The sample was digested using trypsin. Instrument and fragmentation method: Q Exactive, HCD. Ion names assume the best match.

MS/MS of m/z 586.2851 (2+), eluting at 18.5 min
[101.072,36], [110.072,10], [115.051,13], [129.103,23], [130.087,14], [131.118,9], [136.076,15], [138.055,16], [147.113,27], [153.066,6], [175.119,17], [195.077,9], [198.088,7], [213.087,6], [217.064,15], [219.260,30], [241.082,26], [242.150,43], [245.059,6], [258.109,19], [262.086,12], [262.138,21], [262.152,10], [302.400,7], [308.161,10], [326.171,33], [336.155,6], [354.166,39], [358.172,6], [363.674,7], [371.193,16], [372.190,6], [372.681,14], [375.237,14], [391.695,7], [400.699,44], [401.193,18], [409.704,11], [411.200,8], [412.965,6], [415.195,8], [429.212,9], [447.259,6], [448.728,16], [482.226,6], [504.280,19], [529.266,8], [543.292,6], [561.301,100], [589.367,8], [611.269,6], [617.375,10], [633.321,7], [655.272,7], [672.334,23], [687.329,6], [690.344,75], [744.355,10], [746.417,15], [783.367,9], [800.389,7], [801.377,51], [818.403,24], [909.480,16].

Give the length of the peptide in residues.
The peptide is 9 residues long.

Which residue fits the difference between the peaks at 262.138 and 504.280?
Gap of 242.142 observed, consistent with residue mass 242.138 for lysine (K) with a diglycine remnant of ubiquitin.

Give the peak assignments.
147.113 y1, 262.138 y2, 504.280 y3, 561.301 y4, 690.344 y5, 818.403 y6, 409.704 y6^2, 241.082 b2, 354.166 b3, 482.226 b4, 611.269 b5, 129.103 y1-H2O, 130.087 y1-NH3, 543.292 y4-H2O, 672.334 y5-H2O, 800.389 y6-H2O, 801.377 y6-NH3, 400.699 y6-H2O^2, 401.193 y6-NH3^2, 336.155 b3-H2O, 213.087 a2, 326.171 a3, 242.150 internal IQ, 258.109 internal QE, 358.172 internal K[GG]D, 371.193 internal EIQ, 411.200 internal EGK[GG]-H2O, 415.195 internal GK[GG]D, 429.212 internal EGK[GG], 101.072 immonium Q

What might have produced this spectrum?
#1 [Gln->pyro-Glu]-QEIQEGK[GG]DK, probability 0.99

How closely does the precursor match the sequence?
Since the calculated m/z is 586.2831, the error works out to +3.4 ppm.

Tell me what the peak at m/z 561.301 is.
Identity of m/z 561.301: y4 - the last 4 residues (GKDK), charge 1+.

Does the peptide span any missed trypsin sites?
Count: 0.